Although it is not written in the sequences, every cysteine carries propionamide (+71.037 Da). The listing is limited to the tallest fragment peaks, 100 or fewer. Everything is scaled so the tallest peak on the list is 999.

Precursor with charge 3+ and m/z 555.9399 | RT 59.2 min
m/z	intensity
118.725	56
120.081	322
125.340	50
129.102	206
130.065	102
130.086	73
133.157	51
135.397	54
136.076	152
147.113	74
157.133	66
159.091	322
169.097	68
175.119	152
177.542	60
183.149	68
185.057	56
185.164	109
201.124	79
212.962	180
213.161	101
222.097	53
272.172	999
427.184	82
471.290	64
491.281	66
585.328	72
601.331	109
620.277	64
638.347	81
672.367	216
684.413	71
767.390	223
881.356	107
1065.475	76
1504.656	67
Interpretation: KYDNCWLALTDPR
Reliability: good, 90%
Formula: C74H112N20O22S
Calculated monoisotopic mass: 1664.7981 Da
Bond coverage: 5 of 12
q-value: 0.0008
Peak labels: 272.17 y2; 159.09 imm W; 672.37 y6; 136.08 imm Y; 175.12 y1; 601.33 y5; 881.36 b6; 1065.48 b8

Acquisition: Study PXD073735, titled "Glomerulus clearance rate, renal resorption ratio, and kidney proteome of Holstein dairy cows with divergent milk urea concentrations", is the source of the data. The sample originates from Bos taurus. Sample conditions: strain: German Holstein; material: kidney cortex and medulla; medium: total mixed ration, 15% crude protein. The proteins underwent trypsin digestion. Instrument for these spectra: Q Exactive HF.